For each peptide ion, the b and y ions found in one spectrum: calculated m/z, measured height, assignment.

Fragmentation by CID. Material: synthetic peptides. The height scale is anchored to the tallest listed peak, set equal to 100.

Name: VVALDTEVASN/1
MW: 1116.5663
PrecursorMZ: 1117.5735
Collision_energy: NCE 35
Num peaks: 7
498.292 12 b5
599.340 7 b6
728.383 48 b7
827.451 87 b8
898.488 100 b9
919.437 12 y9
985.520 62 b10

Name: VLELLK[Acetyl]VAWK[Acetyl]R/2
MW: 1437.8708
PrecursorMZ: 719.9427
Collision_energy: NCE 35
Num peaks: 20
342.202 4 b3
345.224 23 y2
455.286 4 b4
531.304 100 y3
547.834 3 b9^2
549.345 1 y8^2
568.370 11 b5
602.341 48 y4
613.866 10 y9^2
670.408 3 y10^2
701.409 48 y5
738.476 23 b6
837.544 38 b7
871.515 26 y6
908.582 88 b8
984.599 8 y7
1094.661 25 b9
1097.683 6 y8
1226.726 4 y9
1264.766 52 b10

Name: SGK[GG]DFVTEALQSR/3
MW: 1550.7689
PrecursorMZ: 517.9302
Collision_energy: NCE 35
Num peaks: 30
175.119 4 y1
252.150 7 y4^2
262.151 32 y2
287.669 7 y5^2
352.190 11 y6^2
374.685 15 b6^2
387.199 7 b3
390.210 74 y3
402.714 55 y7^2
425.209 30 b7^2
452.248 6 y8^2
489.730 40 b8^2
502.226 11 b4
503.294 100 y4
525.783 17 y9^2
574.331 56 y5
581.791 49 b10^2
583.296 5 y10^2
645.820 30 b11^2
649.294 9 b5
689.336 9 b12^2
703.373 27 y6
704.365 7 y11^2
732.876 2 y12^2
748.362 46 b6
804.421 22 y7
849.410 10 b7
978.453 4 b8
1049.490 8 b9
1050.558 3 y9

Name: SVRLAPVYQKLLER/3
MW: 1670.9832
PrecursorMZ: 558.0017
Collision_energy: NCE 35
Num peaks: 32
175.119 8 y1
304.162 9 y2
312.695 21 b6^2
329.716 8 y5^2
343.209 4 b3
362.229 4 b7^2
393.745 3 y6^2
417.246 35 y3
443.761 9 b8^2
456.293 3 b4
475.277 24 y7^2
507.790 6 b9^2
524.811 4 y8^2
527.330 35 b5
530.330 100 y4
571.838 2 b10^2
573.338 5 y9^2
608.856 5 y10^2
624.383 3 b6
628.380 24 b11^2
658.425 63 y5
665.398 6 y11^2
684.922 7 b12^2
723.451 81 b7
743.449 2 y12^2
749.443 12 b13^2
786.483 29 y6
886.515 33 b8
949.547 12 y7
1014.573 27 b9
1048.615 1 y8
1142.668 1 b10

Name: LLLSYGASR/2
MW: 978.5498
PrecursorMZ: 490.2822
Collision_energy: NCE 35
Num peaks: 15
227.175 42 b2
262.151 4 y2
333.188 3 y3
340.259 14 b3
377.198 10 y7^2
390.210 26 y4
427.292 9 b4
433.740 2 y8^2
553.273 19 y5
590.355 10 b5
640.305 44 y6
647.376 2 b6
718.413 2 b7
753.389 100 y7
866.473 4 y8

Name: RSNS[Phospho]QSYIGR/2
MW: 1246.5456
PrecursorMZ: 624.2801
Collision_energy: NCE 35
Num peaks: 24
175.119 12 y1
232.140 31 y2
244.140 34 b2
298.164 1 y5^2
327.124 2 b5^2
345.224 41 y3
358.183 12 b3
370.640 8 b6^2
445.692 37 y7^2
452.171 4 b7^2
508.288 49 y4
525.182 23 b4
537.224 37 b9^2
546.229 60 y9^2
595.320 77 y5
653.240 6 b5
723.378 100 y6
740.272 13 b6
890.377 25 y7
903.336 9 b7
1004.420 17 y8
1016.420 39 b8
1073.441 42 b9
1091.452 26 y9

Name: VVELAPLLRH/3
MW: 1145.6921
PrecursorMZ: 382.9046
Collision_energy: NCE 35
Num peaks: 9
156.077 2 y1
199.144 12 b2
318.203 4 y5^2
353.722 4 y6^2
410.264 7 y7^2
425.262 1 y3
474.785 100 y8^2
524.319 8 y9^2
635.399 3 y5

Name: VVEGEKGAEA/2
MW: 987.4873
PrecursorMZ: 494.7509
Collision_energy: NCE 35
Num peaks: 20
199.144 29 b2
219.098 3 y2
302.650 1 y6^2
328.187 10 b3
347.156 3 y4
385.208 3 b4
385.706 5 b8^2
395.682 7 y8^2
445.217 12 y9^2
450.227 43 b9^2
475.251 12 y5
514.251 5 b5
604.294 4 y6
642.346 5 b6
661.315 30 y7
699.367 2 b7
770.404 10 b8
790.358 100 y8
889.426 3 y9
899.447 7 b9

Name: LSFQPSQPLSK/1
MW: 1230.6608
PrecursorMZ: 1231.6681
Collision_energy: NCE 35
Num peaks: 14
444.282 36 y4
476.250 5 b4
572.340 4 y5
573.303 1 b5
659.372 5 y6
660.335 4 b6
756.425 100 y7
788.394 26 b7
884.484 3 y8
885.446 2 b8
998.531 7 b9
1031.552 18 y9
1085.563 8 b10
1118.584 5 y10

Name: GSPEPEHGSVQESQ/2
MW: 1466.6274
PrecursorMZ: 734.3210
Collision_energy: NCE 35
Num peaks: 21
234.108 5 y2
363.151 3 y3
371.156 3 b4
491.210 7 y4
549.247 6 y10^2
553.249 2 b11^2
590.278 4 y5
597.251 2 b6
617.770 3 b12^2
661.286 17 b13^2
662.294 100 y12^2
677.310 1 y6
705.810 2 y13^2
871.390 4 y8
878.364 3 b9
977.432 15 b10
1097.486 25 y10
1105.491 14 b11
1234.533 18 b12
1321.566 11 b13
1323.581 2 y12

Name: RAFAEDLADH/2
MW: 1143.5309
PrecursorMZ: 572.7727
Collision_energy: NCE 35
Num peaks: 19
228.146 1 b2
271.104 15 y2
342.141 8 y3
375.214 1 b3
385.669 2 y7^2
402.206 2 b7^2
437.725 5 b8^2
446.251 4 b4
455.225 32 y4
459.204 3 y8^2
494.722 1 y9^2
690.321 57 b6
699.294 2 y6
770.332 1 y7
803.405 16 b7
874.442 35 b8
917.400 4 y8
988.437 4 y9
989.469 100 b9

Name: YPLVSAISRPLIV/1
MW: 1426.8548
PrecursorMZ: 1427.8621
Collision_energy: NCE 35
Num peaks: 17
441.307 1 y4
473.276 3 b4
597.408 4 y5
631.345 6 b6
684.440 3 y6
744.429 11 b7
797.524 4 y7
831.461 4 b8
868.561 7 y8
955.594 6 y9
987.562 83 b9
1054.662 7 y10
1084.615 11 b10
1167.746 16 y11
1197.699 16 b11
1264.799 6 y12
1310.783 100 b12